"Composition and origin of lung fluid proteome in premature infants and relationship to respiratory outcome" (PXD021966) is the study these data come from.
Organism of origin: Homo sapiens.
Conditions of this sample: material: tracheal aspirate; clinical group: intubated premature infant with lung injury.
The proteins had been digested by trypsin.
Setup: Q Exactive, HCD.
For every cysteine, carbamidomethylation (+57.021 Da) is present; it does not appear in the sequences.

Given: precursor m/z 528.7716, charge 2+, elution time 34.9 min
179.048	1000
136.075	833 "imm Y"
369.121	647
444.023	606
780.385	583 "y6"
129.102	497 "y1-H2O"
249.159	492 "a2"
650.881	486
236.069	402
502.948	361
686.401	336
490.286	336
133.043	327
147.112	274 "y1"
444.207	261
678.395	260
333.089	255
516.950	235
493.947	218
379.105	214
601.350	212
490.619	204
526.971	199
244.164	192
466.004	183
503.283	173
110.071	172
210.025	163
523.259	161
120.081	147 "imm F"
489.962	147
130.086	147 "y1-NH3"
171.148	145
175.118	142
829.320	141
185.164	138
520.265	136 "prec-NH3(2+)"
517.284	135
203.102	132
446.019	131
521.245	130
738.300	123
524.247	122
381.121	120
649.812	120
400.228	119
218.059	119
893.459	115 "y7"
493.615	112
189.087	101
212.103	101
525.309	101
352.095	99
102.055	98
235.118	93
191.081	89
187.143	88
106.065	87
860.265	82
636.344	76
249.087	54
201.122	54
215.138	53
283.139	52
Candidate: YLDDFQKK
Estimated probability: 50%
Neutral mass: 1055.529 Da